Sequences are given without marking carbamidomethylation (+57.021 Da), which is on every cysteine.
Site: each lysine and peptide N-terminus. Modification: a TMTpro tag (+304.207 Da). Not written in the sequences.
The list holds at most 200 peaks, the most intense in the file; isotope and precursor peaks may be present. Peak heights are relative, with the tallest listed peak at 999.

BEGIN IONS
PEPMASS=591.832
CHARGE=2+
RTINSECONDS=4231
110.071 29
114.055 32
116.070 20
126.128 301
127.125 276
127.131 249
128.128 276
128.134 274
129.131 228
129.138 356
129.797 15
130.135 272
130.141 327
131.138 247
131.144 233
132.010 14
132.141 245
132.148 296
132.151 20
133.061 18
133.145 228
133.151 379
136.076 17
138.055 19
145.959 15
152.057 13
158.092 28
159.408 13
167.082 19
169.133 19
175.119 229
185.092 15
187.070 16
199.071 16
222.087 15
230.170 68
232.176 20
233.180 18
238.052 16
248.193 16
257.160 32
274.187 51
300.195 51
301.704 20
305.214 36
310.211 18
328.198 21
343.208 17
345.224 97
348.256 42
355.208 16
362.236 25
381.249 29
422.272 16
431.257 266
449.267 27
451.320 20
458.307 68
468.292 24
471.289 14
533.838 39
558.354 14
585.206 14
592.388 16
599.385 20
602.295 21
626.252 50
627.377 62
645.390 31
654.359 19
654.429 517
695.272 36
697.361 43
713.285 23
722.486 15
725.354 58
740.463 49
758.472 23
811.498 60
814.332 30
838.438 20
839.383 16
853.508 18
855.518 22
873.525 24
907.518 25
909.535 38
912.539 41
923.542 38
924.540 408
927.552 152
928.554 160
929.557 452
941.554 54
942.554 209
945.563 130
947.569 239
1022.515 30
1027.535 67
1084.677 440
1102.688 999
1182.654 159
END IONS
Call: GS(ph)PVLAVR
Certainty: firm
Competing matches: -
Modified residues: phosphorylation on S2
Molecular formula: C43[13C]7H89N12[15N]2O16P
Calculated monoisotopic mass: 1181.6494 Da
Bond coverage: 6 of 7
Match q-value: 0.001
Protein: Striated muscle-specific serine/threonine-protein kinase (Speg, Q63638)
Residues: 2447-2454
Taxon: Rattus norvegicus
Measured neutral mass: 1181.649 Da
Residues the ladder does not order: P3-V4
Fragment ions: 126.13: reporter ion, 127.13: reporter ion, 127.13: reporter ion, 128.13: reporter ion, 128.13: reporter ion, 129.13: reporter ion, 129.14: reporter ion, 130.14: reporter ion, 130.14: reporter ion, 131.14: reporter ion, 131.14: reporter ion, 132.14: reporter ion, 132.15: reporter ion, 132.15: reporter ion, 133.15: reporter ion, 133.15: reporter ion, 158.09: y1-NH3, 175.12: y1, 257.16: y2-NH3, 274.19: y2, 305.21: whole tag, 310.21: internal PVL, 328.20: y3-NH3, 345.22: y3, 362.24: b1, 381.25: internal PVLA, 431.26: b2-H3PO4, 458.31: y4, 627.38: b4-H3PO4, 654.43: y6, 697.36: a4, 725.35: b4, 740.46: b5-H3PO4, 811.50: b6-H3PO4, 838.44: b5, 1182.65: precursor

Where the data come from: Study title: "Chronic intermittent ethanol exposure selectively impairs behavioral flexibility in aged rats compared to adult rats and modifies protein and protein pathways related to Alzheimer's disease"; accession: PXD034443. Sample origin: Rattus norvegicus. Conditions of this sample: material: hippocampus; time: aged (70 weeks old at start); extract: phosphopeptide enrichment; tmt mix: ethanol gavage and water gavage rats; fraction: 11. Peptides were generated by digestion with trypsin. Tandem mass spectra were obtained on Q Exactive HF.